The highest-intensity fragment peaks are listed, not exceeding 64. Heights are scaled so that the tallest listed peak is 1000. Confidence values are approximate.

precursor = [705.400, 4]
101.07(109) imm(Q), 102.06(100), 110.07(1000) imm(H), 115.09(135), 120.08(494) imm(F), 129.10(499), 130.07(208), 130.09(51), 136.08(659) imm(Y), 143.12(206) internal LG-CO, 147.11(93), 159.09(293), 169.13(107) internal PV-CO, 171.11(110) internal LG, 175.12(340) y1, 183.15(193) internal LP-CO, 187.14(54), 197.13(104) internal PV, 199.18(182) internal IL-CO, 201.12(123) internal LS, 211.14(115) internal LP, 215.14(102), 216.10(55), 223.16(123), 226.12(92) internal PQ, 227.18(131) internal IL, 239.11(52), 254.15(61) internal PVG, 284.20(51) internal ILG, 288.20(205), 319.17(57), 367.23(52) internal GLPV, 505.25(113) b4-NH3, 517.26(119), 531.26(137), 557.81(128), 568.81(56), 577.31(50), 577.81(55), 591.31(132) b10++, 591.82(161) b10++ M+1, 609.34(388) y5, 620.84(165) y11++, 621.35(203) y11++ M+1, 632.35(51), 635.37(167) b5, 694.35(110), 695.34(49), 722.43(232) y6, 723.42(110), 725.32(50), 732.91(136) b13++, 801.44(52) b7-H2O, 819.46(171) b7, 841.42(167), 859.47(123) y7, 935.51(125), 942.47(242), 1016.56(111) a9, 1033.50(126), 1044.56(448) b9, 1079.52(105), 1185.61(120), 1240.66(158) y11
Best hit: FRFALPSPQHILGLPVGQHIYLSAR selected as M+1, probable, 90%
Modified residues: none; Formula: C133H205N37O31; Monoisotopic mass: 2816.5602 Da; Matched intensity: 64%; Backbone bonds with an ion: 10 of 24; Source protein: NADH-cytochrome b5 reductase 3 (CYB5R3, P00387); Location: 60-84; Species: Homo sapiens; Residues whose order the peaks leave open: F1-L5, P6-S7, P8-Q9, I11-G13, P15-Q18, Y21-A24

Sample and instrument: Material from Homo sapiens was analysed. Conditions of this sample: material: primary fibroblasts; treatment: interleukin 1-beta; extract: cytoplasmic fraction; method: Q Exactive, data-dependent, label-free. Protease for the digest: trypsin. Fragmentation method: HCD.